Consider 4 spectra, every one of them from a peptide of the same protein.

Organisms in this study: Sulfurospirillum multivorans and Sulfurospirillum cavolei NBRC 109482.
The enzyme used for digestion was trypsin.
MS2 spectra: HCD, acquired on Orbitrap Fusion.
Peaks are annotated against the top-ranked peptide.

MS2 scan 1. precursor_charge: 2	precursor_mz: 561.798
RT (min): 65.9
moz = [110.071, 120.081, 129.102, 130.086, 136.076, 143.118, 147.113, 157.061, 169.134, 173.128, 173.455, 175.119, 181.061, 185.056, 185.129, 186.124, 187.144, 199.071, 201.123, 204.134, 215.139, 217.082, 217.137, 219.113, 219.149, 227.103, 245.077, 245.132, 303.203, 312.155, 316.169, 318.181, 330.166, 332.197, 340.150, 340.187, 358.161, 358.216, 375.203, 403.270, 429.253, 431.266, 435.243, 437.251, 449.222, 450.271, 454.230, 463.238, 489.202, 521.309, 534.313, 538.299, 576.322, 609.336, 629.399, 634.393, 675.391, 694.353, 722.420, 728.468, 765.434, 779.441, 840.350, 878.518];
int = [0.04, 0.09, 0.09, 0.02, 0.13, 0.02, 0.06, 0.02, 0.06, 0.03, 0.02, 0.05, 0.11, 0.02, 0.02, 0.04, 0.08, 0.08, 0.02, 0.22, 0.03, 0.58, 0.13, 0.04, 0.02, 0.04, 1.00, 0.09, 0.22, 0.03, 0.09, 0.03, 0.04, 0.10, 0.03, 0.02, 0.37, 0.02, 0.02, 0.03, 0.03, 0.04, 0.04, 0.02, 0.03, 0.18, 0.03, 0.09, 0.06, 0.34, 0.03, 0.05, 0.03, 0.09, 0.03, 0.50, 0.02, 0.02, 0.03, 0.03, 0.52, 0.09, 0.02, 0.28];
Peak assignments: immonium F (120.081), y1-H2O (129.102), y1-NH3 (130.086), y1 (147.113), int IA (185.129), y2-H2O (186.124), y2 (204.134), a2 (217.082), int LM-CO (217.137), int AF (219.113), b2 (245.077), int LM (245.132), y3 (303.203), int MIA (316.169), int AFV (318.181), a3 (330.166), int IAF (332.197), b3-H2O (340.150), b3 (358.161), int LMI (358.216), int AFVG (375.203), int LMIA (429.253), int IAFV (431.266), y4 (450.271), int MIAF (463.238), b4 (489.202), y5 (521.309), y6 (634.393), y7 (765.434), y8 (878.518)
Match: DELMIAFVGK
Match probability: 0.99
Other contenders: none

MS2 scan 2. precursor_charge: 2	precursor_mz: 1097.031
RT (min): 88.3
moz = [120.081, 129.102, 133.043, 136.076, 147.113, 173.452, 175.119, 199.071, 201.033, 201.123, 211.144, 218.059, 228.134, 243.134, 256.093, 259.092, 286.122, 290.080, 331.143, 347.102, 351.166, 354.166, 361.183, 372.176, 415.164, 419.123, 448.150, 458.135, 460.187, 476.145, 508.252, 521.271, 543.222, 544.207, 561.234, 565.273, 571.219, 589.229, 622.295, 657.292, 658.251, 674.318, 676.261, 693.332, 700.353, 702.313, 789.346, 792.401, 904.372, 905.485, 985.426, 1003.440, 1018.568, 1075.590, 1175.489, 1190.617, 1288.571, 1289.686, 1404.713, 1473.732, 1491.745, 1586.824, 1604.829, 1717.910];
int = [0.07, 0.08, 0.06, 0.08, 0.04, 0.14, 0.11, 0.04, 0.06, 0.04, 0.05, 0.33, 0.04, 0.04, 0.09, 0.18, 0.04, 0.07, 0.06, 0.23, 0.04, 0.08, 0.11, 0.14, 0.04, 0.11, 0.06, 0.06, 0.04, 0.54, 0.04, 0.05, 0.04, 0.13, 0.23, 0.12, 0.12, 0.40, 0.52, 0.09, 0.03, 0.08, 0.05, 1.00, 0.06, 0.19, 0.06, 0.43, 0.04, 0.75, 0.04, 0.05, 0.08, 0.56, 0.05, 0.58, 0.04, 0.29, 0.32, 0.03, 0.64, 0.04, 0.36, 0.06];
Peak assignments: immonium F (120.081), immonium C(cam) (133.043), y1 (175.119), int LS (201.123), b2 (218.059), int VAG (228.134), int EI (243.134), int EE (259.092), int C[+57.0215]E (290.080), b3 (347.102), int EEI-H2O (354.166), y3 (361.183), int EEI (372.176), int C[+57.0215]EE (419.123), a4 (448.150), b4-H2O (458.135), b4 (476.145), y4 (508.252), a5 (561.234), y5 (565.273), b5-H2O (571.219), b5 (589.229), y6 (622.295), a6 (674.318), y7 (693.332), b6 (702.313), b7 (789.346), y8 (792.401), b8 (904.372), y9 (905.485), b9-H2O (985.426), b9 (1003.440), y10 (1018.568), y11 (1075.590), b11 (1175.489), y12 (1190.617), b12 (1288.571), y13 (1289.686), y14 (1404.713), y15-H2O (1473.732), y15 (1491.745), y16-H2O (1586.824), y16 (1604.829), y17 (1717.910)
Match: GC[+57.0215]EEILSDVDGILVAGGFGER
Match probability: 0.99
Other contenders: none

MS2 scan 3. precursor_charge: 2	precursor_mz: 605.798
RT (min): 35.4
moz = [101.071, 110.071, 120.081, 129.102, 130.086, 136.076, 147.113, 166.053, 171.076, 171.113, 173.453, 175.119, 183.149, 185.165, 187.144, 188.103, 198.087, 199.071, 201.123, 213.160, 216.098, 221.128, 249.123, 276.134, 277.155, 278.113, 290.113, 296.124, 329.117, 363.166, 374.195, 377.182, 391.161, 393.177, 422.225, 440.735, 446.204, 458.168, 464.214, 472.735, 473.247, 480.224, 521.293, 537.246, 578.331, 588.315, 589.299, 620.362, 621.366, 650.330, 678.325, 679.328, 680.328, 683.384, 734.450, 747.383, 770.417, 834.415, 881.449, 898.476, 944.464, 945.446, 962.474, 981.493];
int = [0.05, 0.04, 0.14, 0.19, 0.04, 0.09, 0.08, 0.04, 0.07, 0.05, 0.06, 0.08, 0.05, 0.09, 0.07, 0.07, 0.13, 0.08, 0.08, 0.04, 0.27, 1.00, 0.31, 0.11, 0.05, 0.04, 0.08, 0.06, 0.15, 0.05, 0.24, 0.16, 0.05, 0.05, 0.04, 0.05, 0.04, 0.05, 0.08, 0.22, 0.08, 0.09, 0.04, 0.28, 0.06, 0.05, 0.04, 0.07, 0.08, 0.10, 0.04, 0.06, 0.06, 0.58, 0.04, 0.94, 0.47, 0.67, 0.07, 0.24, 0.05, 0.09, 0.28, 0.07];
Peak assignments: immonium Q (101.071), immonium F (120.081), int LG (171.113), y1 (175.119), int QS-CO (188.103), int QS-H2O (198.087), int QS (216.098), a2 (221.128), b2 (249.123), int FQ (276.134), int FQS (363.166), y7²⁺ (374.195), b3 (377.182), b4-H2O (446.204), b4 (464.214), y9-H2O²⁺ (472.735), y5-CH4SO (473.247), y4 (480.224), y5 (537.246), y6 (650.330), y7-CH4SO (683.384), y7 (747.383), y8-CH4SO (770.417), y8 (834.415), y9-CH4SO (898.476), y9-H2O (944.464), y9-NH3 (945.446), y9 (962.474)
Match: TFQSPLGGTM[+15.9949]R
Match probability: 0.99
Other contenders: none

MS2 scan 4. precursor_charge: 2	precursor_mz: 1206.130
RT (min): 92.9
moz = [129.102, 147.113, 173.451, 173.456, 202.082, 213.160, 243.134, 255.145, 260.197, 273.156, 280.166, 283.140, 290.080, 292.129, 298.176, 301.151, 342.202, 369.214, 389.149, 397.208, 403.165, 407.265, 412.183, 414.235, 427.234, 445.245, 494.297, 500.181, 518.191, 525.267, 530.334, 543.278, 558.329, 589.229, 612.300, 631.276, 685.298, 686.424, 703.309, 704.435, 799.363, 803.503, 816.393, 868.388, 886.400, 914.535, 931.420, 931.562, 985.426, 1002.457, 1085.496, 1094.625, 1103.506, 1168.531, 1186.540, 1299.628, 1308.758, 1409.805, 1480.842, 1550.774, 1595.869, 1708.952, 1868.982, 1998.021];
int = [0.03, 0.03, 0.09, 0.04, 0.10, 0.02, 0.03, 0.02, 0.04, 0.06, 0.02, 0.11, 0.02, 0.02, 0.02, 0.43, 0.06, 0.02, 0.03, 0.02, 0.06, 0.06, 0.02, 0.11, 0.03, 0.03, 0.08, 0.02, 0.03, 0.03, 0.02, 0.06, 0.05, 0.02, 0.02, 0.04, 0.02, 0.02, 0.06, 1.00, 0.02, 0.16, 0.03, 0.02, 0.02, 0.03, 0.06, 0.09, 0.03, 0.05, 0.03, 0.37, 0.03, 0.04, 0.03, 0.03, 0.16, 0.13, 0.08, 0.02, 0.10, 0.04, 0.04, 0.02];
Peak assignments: y1-H2O (129.102), y1 (147.113), b2 (202.082), int VI (213.160), int IE (243.134), y2 (260.197), a3 (273.156), int PLS-H2O (280.166), b3-H2O (283.140), int EC[+57.0215] (290.080), int YQ (292.129), int PLS (298.176), b3 (301.151), int VIE (342.202), int C[+57.0215]LD (389.149), b4-NH3 (397.208), int IEC[+57.0215] (403.165), y3 (407.265), b4 (414.235), int PLSF (445.245), y4 (494.297), int EC[+57.0215]LD (518.191), b5-H2O (525.267), b5 (543.278), int PLSFL (558.329), b6-H2O (685.298), y6-H2O (686.424), b6 (703.309), y6 (704.435), b7-NH3 (799.363), y7 (803.503), b7 (816.393), y8-NH3 (914.535), b8 (931.420), y8 (931.562), b9-NH3 (985.426), b9 (1002.457), b10-H2O (1085.496), y9 (1094.625), b10 (1103.506), b11-H2O (1186.540), b12-H2O (1299.628), y11 (1308.758), y12 (1409.805), y13 (1480.842), y14 (1595.869), y15 (1708.952), y16 (1868.982), y17 (1998.021)
Match: NSVIEC[+57.0215]LDATTIYQVPLSFLK
Match probability: 0.99
Other contenders: none

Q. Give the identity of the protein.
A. CTP synthase (pyrG, A0AA86E141, Sulfurospirillum multivorans).

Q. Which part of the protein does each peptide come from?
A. NSVIECLDATTIYQVPLSFLK (236-256), DELMIAFVGK (291-300), GCEEILSDVDGILVAGGFGER (340-360), TFQSPLGGTMR (434-444).

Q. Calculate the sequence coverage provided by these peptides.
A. The peptides cover 63 of the 546 residues, i.e. 12%.